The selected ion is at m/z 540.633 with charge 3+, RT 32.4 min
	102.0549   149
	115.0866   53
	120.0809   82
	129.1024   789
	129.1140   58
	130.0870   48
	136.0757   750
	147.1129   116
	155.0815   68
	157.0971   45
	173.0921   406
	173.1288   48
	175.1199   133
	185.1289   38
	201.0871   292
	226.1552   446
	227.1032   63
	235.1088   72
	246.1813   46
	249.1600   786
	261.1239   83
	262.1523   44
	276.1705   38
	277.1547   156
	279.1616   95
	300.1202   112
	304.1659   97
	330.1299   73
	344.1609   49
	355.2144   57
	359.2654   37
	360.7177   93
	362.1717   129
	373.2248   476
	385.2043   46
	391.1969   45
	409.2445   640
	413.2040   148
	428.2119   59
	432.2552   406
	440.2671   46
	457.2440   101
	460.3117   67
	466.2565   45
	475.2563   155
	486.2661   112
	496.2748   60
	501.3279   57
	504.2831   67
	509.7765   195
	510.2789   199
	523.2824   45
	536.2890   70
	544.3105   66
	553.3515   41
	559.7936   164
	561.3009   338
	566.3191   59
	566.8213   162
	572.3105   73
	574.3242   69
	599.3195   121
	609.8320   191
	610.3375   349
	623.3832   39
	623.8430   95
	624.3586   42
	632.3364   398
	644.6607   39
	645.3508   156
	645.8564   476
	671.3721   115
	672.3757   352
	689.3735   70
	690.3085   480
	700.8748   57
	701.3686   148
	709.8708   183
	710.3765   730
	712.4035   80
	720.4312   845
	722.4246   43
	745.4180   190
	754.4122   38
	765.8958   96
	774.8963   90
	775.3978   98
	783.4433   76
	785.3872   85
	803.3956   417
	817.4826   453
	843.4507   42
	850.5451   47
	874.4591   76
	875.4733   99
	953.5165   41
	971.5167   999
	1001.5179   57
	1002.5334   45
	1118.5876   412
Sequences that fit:
- IYPKFPELAEGLSR (confidence 99%)
Calculated monoisotopic mass: 1618.8719 Da | Matched intensity: 37% | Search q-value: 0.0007 | Stretches of unproven order: I1-Y2, G11-L12
Annotated peaks: 102.05 (Imm-E) | 120.08 (Imm-F) | 129.11 (Imm-R) | 136.08 (Imm-Y) | 175.12 (y1) | 249.16 (a2) | 262.15 (y2) | 277.15 (b2) | 373.22 (int. PKF) | 432.26 (y4) | 486.27 (y9++) | 536.29 (int. YPKF) | 559.79 (y10++) | 561.30 (y5) | 599.32 (int. PKFPE) | 623.84 (y11++) | 632.34 (y6) | 672.38 (y12++) | 712.40 (int. PKFPEL) | 745.42 (y7) | 874.46 (y8) | 875.47 (b7) | 953.52 (y9-H2O) | 971.52 (y9) | 1118.59 (y10)
Further peaks fit a co-eluting peptide: DFKPSDLPPYTLVK (3+), giving 147.11 (y1) | 246.18 (y2) | 359.27 (y3) | 391.20 (b3) | 460.31 (y4) | 690.31 (b6) | 720.43 (y6) | 803.40 (b7) | 817.48 (y7)

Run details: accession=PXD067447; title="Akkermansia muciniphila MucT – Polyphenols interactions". This one is from Akkermansia muciniphila ATCC BAA-835. Conditions of this sample: strain: MucT (ATCC BAA-835); material: cells; medium: basal medium; treatment: vehicle control; time: 12 h. Digested with trypsin. MS2 spectra: HCD, acquired on Orbitrap Exploris 480.